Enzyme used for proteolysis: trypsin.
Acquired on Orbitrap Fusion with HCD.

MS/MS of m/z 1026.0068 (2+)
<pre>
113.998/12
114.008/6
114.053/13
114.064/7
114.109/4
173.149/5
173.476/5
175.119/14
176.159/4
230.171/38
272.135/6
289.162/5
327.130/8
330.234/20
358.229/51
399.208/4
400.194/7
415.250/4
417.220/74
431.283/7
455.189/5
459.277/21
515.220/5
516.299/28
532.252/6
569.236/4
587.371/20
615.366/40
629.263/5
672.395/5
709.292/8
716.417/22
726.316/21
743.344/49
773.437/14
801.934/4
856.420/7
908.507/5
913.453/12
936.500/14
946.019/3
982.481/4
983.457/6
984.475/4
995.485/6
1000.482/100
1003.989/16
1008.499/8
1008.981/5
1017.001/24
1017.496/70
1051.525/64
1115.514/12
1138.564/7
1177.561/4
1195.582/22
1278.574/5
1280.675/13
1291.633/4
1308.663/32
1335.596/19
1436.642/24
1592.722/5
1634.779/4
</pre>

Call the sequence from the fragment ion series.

For precursor m/z 1026.0068 and charge 2+: neutral mass 2049.999 Da.

y ladder, starting at 19.018 for water plus a proton, read from the C-terminus:
y1 175.119: +156.101 = R
y2 289.162: +114.043 = N
y3 417.220: +128.058 = Q
y4 532.252: +115.032 = D
y6 743.344: +211.092 = a gap that could be N + P
y7 856.420: +113.076 = L/I
y8 913.453: +57.033 = G
y9 1000.482: +87.029 = S
y10 1115.514: +115.032 = D
y11 1278.574: +163.060 = Y
y12 1335.596: +57.022 = G
y13 1436.642: +101.046 = T
y15 1592.722: +156.080 = a gap that could be G + V
From the last y ion to the intact peptide (MH+): 458.28 = a gap that could be Q + T, after taking off the terminal +229.16

b series from the N-terminal end, starting value H+ (1.007):
b1 358.229: +357.222 = Q with the terminal +229.16
b2 459.277: +101.048 = T
b3 516.299: +57.022 = G
b4 615.366: +99.067 = V
b5 716.417: +101.051 = T
b6 773.437: +57.020 = G
b7 936.500: +163.063 = Y
b8 1051.525: +115.025 = D
b9 1138.564: +87.039 = S
b10 1195.582: +57.018 = G
b11 1308.663: +113.081 = L/I
b(n) 1634.779: +326.116 = a mass that would fit Y + Y
Beyond the last b ion, up to the whole peptide (MH+, less water): 398.22 = a gap, not read here

The steps fix (+229.16)-QTGVTGYDSGL[211.092]DQNR, where a mass stands for residues that they leave open. L is written for L/I.

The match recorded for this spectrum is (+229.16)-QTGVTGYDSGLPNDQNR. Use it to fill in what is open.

Gap 211.092 -> PN (211.096)
Whole peptide: calculated 2049.992 Da, measured 2049.999.

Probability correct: 99%
Explained peaks: 175.119 is y1 | 230.171 is intact tag | 272.135 is y2-NH3 | 289.162 is y2 | 327.130 is internal-PND | 330.234 is a1 | 358.229 is b1 | 399.208 is y3-H2O | 400.194 is y3-NH3 | 417.220 is y3 | 431.283 is a2 | 455.189 is internal-PNDQ | 459.277 is b2 | 515.220 is y4-NH3 | 516.299 is b3 | 532.252 is y4 | 569.236 is internal-PNDQN | 587.371 is a4 | 615.366 is b4 | 629.263 is y5-NH3 | 716.417 is b5 | 726.316 is y6-NH3 | 743.344 is y6 | 773.437 is b6 | 856.420 is y7 | 908.507 is a7 | 913.453 is y8 | 936.500 is b7 | 983.457 is y9-NH3 | 1000.482 is y9 | 1017.001 is parent-H2O^2 | 1017.496 is parent-NH3^2 | 1051.525 is b8 | 1115.514 is y10 | 1138.564 is b9 | 1177.561 is b10-H2O | 1195.582 is b10 | 1278.574 is y11 | 1280.675 is a11 | 1291.633 is b11-NH3 | 1308.663 is b11 | 1335.596 is y12 | 1436.642 is y13 | 1592.722 is y15 | 1634.779 is b14